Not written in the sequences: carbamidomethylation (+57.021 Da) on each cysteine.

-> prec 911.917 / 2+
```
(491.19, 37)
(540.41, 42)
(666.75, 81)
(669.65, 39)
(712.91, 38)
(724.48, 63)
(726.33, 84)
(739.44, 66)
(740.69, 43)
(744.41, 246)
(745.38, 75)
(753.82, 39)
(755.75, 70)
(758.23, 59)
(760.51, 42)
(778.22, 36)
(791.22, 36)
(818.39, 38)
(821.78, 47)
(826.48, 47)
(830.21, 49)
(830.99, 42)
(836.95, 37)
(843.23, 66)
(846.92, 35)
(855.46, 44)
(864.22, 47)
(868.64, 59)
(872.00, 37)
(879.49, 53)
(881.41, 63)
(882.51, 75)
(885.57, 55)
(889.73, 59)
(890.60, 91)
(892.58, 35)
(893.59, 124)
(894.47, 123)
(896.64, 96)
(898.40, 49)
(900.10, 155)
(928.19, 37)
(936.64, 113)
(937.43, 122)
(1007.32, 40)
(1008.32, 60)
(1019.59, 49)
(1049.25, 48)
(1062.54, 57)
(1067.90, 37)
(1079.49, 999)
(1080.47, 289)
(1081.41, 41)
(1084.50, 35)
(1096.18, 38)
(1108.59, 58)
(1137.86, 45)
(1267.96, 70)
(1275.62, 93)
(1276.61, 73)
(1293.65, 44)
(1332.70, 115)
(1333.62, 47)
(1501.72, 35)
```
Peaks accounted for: 1079.49: y9+, 1080.47: y9+ iso1, 744.41: b7+, 937.43: b9-H2O+, 1332.70: y12+, 1275.62: y11+, 726.33: b7-H2O+, 666.75: y12++, 745.38: b7+ iso1, 1276.61: y11+ iso1, 739.44: y6+, 724.48: y13++, 1062.54: y9-NH3+, 1333.62: y12+ iso1, 540.41: y9++, 491.19: b4+, 1084.50: b10+, 1501.72: b14+
Putative peptide: FDLDGPVPNESNTDFR
How sure: 90%
Monoisotopic mass: 1821.8170 Da
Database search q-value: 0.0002
Species: Ceratopteris richardii
Observed mass: 1821.819 Da
Stretches of unproven order: F1-L3, P6-V7, P8-E10, S11-D14, F15-R16

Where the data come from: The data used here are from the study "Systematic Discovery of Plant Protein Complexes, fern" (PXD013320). The sample derives from Ceratopteris richardii. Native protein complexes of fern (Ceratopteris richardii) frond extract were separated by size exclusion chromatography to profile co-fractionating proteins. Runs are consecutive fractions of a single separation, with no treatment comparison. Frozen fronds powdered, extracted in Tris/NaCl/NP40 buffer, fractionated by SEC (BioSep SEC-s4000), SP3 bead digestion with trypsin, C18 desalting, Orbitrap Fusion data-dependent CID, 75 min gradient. Experimental condition: run type: fraction series; material: frond extract; extract: native extract, size exclusion chromatography. The protease used was trypsin. Analysis was carried out on Orbitrap Fusion. The fragment scans are low resolution (about ±0.5 m/z).